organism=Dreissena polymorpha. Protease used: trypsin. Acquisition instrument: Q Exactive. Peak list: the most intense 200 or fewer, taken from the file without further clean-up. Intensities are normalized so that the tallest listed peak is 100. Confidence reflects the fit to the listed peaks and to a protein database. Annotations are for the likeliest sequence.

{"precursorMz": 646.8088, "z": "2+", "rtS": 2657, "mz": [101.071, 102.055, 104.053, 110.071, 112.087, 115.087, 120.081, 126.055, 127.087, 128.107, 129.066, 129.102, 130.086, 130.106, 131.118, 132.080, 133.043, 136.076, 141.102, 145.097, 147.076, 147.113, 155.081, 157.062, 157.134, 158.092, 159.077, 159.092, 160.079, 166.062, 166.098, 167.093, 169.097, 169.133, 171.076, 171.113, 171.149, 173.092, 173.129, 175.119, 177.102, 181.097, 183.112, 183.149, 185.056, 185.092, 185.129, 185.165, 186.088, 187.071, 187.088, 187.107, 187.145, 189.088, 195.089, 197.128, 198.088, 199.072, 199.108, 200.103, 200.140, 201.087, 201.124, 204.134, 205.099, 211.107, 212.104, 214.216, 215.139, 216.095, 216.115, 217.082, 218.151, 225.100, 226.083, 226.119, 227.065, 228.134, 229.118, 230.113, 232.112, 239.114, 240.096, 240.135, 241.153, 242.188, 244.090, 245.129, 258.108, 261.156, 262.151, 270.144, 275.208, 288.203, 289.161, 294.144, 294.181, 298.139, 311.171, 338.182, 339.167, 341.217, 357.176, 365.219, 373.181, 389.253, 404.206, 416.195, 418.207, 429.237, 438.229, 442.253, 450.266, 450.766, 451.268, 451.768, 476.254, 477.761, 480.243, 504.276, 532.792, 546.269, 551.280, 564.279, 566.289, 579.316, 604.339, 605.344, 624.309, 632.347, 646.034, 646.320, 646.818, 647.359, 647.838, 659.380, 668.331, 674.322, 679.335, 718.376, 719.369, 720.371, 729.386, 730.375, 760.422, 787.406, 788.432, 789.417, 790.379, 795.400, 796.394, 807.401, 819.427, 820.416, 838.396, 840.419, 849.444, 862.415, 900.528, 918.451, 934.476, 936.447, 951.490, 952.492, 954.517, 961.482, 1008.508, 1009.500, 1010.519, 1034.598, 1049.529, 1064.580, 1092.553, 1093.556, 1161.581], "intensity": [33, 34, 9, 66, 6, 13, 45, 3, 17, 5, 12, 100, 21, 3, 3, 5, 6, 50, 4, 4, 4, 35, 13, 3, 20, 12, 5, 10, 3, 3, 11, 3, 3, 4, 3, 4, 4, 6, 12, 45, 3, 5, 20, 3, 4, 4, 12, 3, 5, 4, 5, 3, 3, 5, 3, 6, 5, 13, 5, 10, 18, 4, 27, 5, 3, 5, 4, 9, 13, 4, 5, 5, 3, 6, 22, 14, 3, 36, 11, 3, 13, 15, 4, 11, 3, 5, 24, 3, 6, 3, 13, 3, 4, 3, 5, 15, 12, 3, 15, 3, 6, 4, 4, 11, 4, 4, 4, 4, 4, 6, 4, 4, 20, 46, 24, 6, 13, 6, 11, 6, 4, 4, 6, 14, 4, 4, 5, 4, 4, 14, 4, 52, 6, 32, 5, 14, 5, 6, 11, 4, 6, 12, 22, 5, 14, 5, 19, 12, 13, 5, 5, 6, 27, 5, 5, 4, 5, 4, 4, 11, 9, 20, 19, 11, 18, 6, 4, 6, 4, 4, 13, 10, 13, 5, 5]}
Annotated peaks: [(129.102, "y1-18"), (120.081, "F immonium"), (147.113, "y1"), (102.055, "a1"), (101.071, "Q immonium"), (244.090, "b2"), (226.083, "b2-18"), (130.086, "y1-17"), (936.447, "y8"), (1049.529, "y9"), (790.379, "y7-17"), (294.181, "y2"), (480.243, "y4"), (365.219, "y3"), (679.335, "y6"), (339.167, "b3-18"), (807.401, "y7"), (551.280, "y5"), (357.176, "b3"), (216.095, "a2"), (404.206, "y7(2+)"), (130.106, "y1-18 iso1"), (227.065, "b2-17")]
Proposed peptide: ENIEQQADAFK - high
Precursor mass error: -1.1 ppm
Share of listed intensity explained: 24%
Bond coverage: 9 of 10
Protein's organism: Dreissena polymorpha
Order not shown by the fragments: E1-N2